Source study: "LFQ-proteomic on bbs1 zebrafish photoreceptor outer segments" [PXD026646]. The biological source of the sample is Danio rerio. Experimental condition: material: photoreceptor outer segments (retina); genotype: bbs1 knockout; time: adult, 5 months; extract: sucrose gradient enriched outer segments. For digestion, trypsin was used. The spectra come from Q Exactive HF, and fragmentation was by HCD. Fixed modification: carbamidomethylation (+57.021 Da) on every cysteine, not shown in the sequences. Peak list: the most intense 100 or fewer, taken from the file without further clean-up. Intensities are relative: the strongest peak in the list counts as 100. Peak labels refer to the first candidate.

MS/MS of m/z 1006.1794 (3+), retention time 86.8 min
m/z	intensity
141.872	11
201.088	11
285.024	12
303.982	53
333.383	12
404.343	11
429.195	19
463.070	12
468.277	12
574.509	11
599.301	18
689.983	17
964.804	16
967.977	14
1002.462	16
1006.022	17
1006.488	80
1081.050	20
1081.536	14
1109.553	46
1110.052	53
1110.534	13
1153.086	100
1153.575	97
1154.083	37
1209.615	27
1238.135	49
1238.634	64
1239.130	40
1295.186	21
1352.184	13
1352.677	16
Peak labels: 1081.050 y19 2+, 1109.553 y20 2+ +G, 1153.086 y21 2+ +S, 1209.615 y22 2+ +I, 1238.135 y23 2+ +G, 1352.184 y25 2+ +DL, 201.088 b2 +EA, 429.195 b4 +LD, 599.301 b6 +LG, 1110.052 y20 2+ 13C, 1238.634 y23 2+ 13C, 1239.130 y23 2+ 13C2, 1352.677 y25 2+ 13C
Match: EALDLGISGPEGIEISRPEELEAEAVHR [probable]
Mass error: +0.5 ppm
Intensity explained: 50%
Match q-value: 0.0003
Neutral mass: 3015.516 Da
Residues whose order the peaks leave open: E1-A2, P10-R28